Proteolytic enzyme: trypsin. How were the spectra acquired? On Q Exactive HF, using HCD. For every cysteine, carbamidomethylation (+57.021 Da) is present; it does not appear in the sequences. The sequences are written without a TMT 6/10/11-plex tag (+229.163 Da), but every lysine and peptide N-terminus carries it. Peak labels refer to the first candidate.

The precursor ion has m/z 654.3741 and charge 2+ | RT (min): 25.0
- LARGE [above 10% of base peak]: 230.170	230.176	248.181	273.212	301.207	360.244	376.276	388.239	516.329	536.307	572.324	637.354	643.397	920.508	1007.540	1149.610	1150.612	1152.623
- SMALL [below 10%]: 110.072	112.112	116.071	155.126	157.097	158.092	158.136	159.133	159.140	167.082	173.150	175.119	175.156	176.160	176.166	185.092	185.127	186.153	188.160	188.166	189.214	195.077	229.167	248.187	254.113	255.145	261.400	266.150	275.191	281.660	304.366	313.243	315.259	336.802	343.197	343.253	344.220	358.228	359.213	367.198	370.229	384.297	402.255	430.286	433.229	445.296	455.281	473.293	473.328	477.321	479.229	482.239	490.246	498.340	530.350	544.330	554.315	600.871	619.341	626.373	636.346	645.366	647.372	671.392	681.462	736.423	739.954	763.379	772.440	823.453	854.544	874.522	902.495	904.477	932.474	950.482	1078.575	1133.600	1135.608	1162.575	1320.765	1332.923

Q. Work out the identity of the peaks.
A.
- intact tag, 230.170
- a1, 273.212
- b1, 301.207
- a2, 360.244
- b2-H2O, 370.229
- y1, 376.276
- b2, 388.239
- y2, 536.307
- a4, 544.330
- b4-H2O, 554.315
- b4, 572.324
- y3-H2O, 619.341
- y3, 637.354
- a5, 643.397
- precursor-H2O(2+), 645.366
- b5, 671.392
- y4, 736.423
- b6, 772.440
- y5, 823.453
- y6-H2O, 902.495
- a7, 904.477
- y6, 920.508
- b7, 932.474
- y7, 1007.540

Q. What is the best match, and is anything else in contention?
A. ASPSVTCK
How sure: confident
Could also be: nothing close

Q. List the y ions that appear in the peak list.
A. y1, y2, y3, y4, y5, y6 and y7.